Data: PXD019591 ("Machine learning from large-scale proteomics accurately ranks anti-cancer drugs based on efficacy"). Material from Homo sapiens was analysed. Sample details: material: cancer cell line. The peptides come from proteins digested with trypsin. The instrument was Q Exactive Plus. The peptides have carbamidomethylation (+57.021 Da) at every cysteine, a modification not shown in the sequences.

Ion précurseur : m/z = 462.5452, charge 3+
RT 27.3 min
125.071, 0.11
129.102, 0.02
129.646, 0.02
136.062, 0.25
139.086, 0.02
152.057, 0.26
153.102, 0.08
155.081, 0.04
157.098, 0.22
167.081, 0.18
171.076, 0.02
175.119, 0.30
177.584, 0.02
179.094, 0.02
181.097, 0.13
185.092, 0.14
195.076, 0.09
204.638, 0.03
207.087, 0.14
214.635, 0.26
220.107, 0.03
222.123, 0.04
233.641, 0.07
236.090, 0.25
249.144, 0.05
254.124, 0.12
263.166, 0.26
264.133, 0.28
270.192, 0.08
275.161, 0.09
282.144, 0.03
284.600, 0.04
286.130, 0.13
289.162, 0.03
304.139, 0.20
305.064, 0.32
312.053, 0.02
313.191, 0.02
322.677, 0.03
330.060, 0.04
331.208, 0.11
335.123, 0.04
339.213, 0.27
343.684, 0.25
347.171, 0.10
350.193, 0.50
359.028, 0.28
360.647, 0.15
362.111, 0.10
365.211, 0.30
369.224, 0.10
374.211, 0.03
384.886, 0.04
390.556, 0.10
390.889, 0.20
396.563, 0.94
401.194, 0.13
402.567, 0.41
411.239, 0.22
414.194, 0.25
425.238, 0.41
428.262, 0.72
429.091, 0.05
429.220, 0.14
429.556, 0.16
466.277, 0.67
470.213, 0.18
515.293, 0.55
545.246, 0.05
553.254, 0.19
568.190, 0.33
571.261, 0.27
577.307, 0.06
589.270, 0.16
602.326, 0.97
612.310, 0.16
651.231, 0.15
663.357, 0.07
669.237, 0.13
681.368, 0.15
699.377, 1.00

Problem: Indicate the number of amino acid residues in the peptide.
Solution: Residues: 13.

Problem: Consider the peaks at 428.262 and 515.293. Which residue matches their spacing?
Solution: The peaks are 87.031 apart, matching serine (S) with residue mass 87.032.

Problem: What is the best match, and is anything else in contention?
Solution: HS(ph)PPSTPSSPGVR (secure, 99%)

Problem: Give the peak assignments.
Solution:
699.377 y(7)+
602.326 y(6)+
428.262 y(4)+
515.293 y(5)+
350.193 y(7)++
568.190 b(5)-H2O+
305.064 b(2)+
175.119 y(1)+
264.133 int PPS-H2O
214.635 y(4)++
157.098 int GV
411.239 y(4)-NH3+
304.139 b(3)-H3PO4+
167.081 int PS-H2O
589.270 b(6)-H3PO4+
681.368 y(7)-H2O+
207.087 b(2)-H3PO4+
185.092 int PS
401.194 b(4)-H3PO4+
669.237 b(6)-H2O+
331.208 y(3)+
362.111 int S(ph)PP
249.144 y(5)-H2O++
335.123 b(6)-H2O++
284.600 b(5)-H2O++
155.081 int PG
282.144 int PPS
129.102 int GV-CO